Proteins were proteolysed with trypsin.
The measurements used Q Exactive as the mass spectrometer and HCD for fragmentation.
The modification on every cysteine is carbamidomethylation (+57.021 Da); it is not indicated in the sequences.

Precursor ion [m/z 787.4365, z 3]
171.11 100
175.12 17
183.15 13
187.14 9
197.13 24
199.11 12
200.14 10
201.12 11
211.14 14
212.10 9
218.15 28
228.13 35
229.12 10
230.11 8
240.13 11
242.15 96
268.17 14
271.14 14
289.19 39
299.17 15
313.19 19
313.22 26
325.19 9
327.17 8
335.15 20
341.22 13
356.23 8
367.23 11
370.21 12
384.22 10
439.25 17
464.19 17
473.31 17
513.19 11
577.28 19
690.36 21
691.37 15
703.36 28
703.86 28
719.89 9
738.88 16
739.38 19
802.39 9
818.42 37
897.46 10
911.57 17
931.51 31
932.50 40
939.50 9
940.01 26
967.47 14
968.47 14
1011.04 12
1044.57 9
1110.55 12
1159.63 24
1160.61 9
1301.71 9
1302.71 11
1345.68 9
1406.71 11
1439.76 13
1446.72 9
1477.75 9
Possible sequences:
  LGAVAAPTAGLHFDQPLLDAIAAK, probability 90%
Modifications: none | Monoisotopic mass: 2359.2900 Da | Mass error: -1.0 ppm | Bonds covered: 10 of 23 | Measured neutral mass: 2359.288 Da
Fragment matches: b2 171.11 | y2-18 200.14 | y2-17 201.12 | int(TAG-18) 212.10 | y2 218.15 | int(GAV) 228.13 | int(TAG) 230.11 | int(AAP) 240.13 | b3 242.15 | y3 289.19 | int(GAVA) 299.17 | int(AVAA) 313.19 | a4 313.22 | int(PTAG) 327.17 | b4 341.22 | int(PLLD) 439.25 | y5 473.31 | y13^2 719.89 | y9 911.57 | y18^2 939.50 | y12 1301.71 | y12 13C 1302.71